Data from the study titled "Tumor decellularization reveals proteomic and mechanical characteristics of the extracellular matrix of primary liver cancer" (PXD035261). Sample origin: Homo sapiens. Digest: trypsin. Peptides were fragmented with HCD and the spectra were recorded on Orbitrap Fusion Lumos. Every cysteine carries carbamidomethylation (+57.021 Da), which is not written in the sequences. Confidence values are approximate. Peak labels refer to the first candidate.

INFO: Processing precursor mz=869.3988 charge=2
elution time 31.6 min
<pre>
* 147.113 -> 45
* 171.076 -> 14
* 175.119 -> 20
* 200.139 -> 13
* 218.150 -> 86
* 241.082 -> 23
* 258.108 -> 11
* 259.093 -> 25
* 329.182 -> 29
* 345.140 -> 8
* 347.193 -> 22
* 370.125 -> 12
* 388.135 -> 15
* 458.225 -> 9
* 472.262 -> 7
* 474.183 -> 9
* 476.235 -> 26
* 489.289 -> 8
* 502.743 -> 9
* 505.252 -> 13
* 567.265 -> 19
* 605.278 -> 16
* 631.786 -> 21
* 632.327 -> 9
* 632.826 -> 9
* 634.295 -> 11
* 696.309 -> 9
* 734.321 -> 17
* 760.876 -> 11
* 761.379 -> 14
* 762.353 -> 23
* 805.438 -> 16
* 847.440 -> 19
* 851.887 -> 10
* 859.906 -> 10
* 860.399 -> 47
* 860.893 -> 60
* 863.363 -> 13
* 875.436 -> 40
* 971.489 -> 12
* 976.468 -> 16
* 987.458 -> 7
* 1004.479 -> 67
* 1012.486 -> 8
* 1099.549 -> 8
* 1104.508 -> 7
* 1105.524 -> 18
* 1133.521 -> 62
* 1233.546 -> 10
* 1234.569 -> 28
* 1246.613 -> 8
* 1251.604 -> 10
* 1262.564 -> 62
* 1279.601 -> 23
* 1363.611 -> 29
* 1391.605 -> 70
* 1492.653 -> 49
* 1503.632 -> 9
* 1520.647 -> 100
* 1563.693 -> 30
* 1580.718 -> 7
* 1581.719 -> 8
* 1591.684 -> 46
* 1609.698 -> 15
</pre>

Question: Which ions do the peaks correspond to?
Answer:
y_1 147.113
y_2 218.150
y_3 347.193
y_4 476.235
y_5 605.278
y_6 734.321
y_7 863.363
y_9 1104.508
y_10 1233.546
b_4 505.252
b_5 634.295
b_6 762.353
b_7 875.436
b_8 1004.479
b_8^2+ 502.743
b_9 1133.521
b_9^2+ 567.265
b_10 1262.564
b_10^2+ 631.786
b_11 1391.605
b_11^2+ 696.309
b_12 1520.647
b_13 1591.684
y_2-H2O 200.139
y_3-H2O 329.182
y_4-H2O 458.225
b_8-NH3 987.458
b_12-NH3 1503.632
a_7 847.440
a_9 1105.524
a_10 1234.569
a_11 1363.611
a_12 1492.653
a_13 1563.693
parent-H2O^2+ 860.399
parent-NH3^2+ 860.893
internal EE-H2O 241.082
internal EQ 258.108
internal EE 259.093
internal EEE-H2O 370.125
internal EEE 388.135

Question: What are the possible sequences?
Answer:
1. NSFREQLEEEEEAK | 99%